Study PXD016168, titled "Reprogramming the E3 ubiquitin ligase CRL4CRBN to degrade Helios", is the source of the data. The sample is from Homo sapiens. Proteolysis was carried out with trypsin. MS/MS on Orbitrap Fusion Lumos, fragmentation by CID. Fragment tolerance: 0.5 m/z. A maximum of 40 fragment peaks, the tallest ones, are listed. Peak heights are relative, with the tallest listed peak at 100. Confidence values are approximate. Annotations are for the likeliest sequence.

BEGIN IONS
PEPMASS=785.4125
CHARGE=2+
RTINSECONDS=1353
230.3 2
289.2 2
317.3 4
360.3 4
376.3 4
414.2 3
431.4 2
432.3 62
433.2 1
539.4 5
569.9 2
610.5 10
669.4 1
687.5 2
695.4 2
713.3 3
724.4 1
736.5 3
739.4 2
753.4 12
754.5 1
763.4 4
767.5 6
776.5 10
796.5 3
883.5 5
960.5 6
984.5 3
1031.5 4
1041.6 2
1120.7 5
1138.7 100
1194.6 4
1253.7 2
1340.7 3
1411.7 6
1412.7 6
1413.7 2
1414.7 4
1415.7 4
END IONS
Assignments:
mz,ion
376.3,y(1)
539.4,y(2)
610.5,y(3)
739.4,y(4)
796.5,y(5)
883.5,y(6)
984.5,y(7)
1041.6,y(8)
1138.7,y(9)
1253.7,y(10)
317.3,b(1)
432.3,b(2)
687.5,b(5)
960.5,b(8)
1031.5,b(9)
1194.6,b(10)
1120.7,y(9)-18
414.2,b(2)-18
669.4,b(5)-18
289.2,a(1)
776.5,precursor-18(2+)
433.2,b(2)+i
ID: (tmt)-SDPGTSGEAYK(tmt)
Estimated confidence: confident
Modifications: a TMT 6/10/11-plex tag on the N-terminus and a TMT 6/10/11-plex tag on K11 | Elemental formula: C62[13C]8H110N14[15N]2O24 | Share of listed intensity explained: 79% | Cleavages seen: 10 of 10 | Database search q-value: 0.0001 | Measured neutral mass: 1568.810 Da